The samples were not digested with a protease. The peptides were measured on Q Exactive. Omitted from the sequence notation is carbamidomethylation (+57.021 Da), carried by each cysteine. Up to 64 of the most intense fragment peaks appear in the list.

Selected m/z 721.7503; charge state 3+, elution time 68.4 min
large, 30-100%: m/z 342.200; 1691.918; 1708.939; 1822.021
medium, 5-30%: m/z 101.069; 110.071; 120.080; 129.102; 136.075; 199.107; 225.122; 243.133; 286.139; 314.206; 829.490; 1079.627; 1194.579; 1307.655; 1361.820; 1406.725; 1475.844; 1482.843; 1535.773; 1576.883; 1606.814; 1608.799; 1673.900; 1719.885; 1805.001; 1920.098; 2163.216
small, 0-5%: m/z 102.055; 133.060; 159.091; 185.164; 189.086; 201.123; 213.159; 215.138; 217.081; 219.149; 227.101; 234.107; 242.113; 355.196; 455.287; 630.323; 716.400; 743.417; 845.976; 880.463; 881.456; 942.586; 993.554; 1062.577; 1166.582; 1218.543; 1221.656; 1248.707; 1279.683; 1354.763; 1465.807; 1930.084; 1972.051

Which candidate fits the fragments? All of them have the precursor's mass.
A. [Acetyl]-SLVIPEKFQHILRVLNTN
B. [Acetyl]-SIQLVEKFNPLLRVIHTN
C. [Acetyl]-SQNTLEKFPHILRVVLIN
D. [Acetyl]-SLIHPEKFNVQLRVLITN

Option: A; peptide: [Acetyl]-SLVIPEKFQHILRVLNTN. Ion matches (b and y): 13 for A, 3 for B, 2 for C and 3 for D.

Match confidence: firm, 99%
Labelled peaks: {"133.06": "y1+ +N", "234.11": "y2+ +T", "716.40": "y6+", "829.49": "y7+ +L", "1079.63": "y9+ +HI", "1354.76": "y11+ +FQ", "1482.84": "y12+ +K", "1708.94": "y14+ +PE", "1822.02": "y15+ +I", "243.13": "b2+ +[Acetyl]-SL", "342.20": "b3+ +V", "455.29": "b4+ +I", "1221.66": "b10+", "217.08": "y2-NH3+", "1465.81": "y12-NH3+", "1691.92": "y14-NH3+", "845.98": "y14-H2O++", "1805.00": "y15-NH3+", "225.12": "b2-H2O+", "102.06": "a1+", "215.14": "a2+", "314.21": "a3+", "2163.22": "precursor+", "185.16": "internal LV-CO", "199.11": "internal PE-CO", "213.16": "internal LV", "227.10": "internal PE", "355.20": "internal PEK", "630.32": "internal PEKFQ", "101.07": "imm Q", "110.07": "imm H", "120.08": "imm F"}